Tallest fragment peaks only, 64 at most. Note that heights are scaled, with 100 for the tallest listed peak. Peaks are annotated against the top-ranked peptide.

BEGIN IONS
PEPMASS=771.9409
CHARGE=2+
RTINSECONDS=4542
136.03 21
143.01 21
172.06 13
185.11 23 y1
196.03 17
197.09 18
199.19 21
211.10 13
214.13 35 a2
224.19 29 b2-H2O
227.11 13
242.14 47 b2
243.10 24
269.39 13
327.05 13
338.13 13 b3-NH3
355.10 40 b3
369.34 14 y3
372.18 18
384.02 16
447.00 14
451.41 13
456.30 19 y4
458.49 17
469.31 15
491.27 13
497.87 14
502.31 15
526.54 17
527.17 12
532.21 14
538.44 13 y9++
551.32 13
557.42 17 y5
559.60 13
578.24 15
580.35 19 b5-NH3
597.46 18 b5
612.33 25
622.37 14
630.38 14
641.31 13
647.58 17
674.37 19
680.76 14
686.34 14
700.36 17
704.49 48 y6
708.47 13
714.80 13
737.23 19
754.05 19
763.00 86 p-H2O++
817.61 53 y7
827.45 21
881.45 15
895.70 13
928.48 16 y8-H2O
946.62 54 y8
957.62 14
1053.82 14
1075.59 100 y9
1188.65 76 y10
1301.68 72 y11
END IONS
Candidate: QLILEEIFTSLAR(+10.01), probability 99%
PTMs: a heavy SILAC label on R13; Elemental formula: C64[13C]6H117N13[15N]4O21; Monoisotopic mass: 1541.8693 Da; Matched intensity: 53%; Bond coverage: 10 of 12; Source protein: Nipped-B-like protein (NIPBL, Q6KC79); Position in protein: 1450-1462; Taxon: Homo sapiens; Observed mass: 1541.867 Da

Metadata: The sample was sourced from Homo sapiens. Experimental condition: strain: HEK293 Flp-In T-REx; material: whole cell lysate; medium: SILAC DMEM high glucose with 10% dialyzed FBS; time: 72 h after siRNA transfection; silac mix: TRABD siRNA versus non-targeting siRNA. The sample was digested using trypsin. Fragmentation: HCD; instrument: Orbitrap Ascend. Expect fragment mass errors of up to 0.5 m/z.